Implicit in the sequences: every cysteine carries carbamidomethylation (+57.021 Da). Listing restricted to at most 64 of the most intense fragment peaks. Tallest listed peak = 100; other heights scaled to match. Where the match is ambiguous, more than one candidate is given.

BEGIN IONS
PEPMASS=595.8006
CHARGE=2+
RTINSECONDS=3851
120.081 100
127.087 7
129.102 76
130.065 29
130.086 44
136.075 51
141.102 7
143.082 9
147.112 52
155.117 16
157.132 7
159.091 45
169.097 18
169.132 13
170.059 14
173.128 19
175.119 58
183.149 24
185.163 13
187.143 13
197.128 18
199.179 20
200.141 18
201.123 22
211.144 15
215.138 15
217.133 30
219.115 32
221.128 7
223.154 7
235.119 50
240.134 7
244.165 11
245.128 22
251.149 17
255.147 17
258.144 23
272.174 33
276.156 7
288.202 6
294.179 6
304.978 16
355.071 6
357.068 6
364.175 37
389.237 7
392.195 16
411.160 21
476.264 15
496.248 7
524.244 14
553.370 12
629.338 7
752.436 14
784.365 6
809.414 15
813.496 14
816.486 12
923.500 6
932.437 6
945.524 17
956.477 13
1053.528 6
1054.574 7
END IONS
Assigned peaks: imm F = 120.081 | y1-H2O = 129.102 | y1 = 147.112 | b2 = 235.119 | imm W = 159.091 | y1-NH3 = 130.086 | b3-H2O = 364.175 | y2-H2O = 258.144 | PFF internal = 392.195 | y6 = 809.414 | y4 = 476.264 | y7 = 956.477 | y3 = 389.237 | y2 = 276.156 | b6-H2O = 784.365 | y8 = 1053.528
Interpretation: HPFFWSLEK - confident, 99%
Modified residues: none | Elemental formula: C60H79N13O13 | Calculated monoisotopic mass: 1189.5920 Da | Precursor mass error: -4.5 ppm | Backbone bonds with an ion: 7 of 8 | Organism: Mus musculus | Measured neutral mass: 1189.587 Da | Order taken from the database: F4-W5

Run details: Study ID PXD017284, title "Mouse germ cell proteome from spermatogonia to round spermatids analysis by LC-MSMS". Organism: Mus musculus. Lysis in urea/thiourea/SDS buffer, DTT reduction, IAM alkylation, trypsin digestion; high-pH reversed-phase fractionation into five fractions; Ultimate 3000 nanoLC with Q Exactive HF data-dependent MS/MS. Sample conditions: material: male germ cells; fraction: fraction 5. Protein cleavage by trypsin. Precursors were fragmented using HCD; instrument: Q Exactive HF.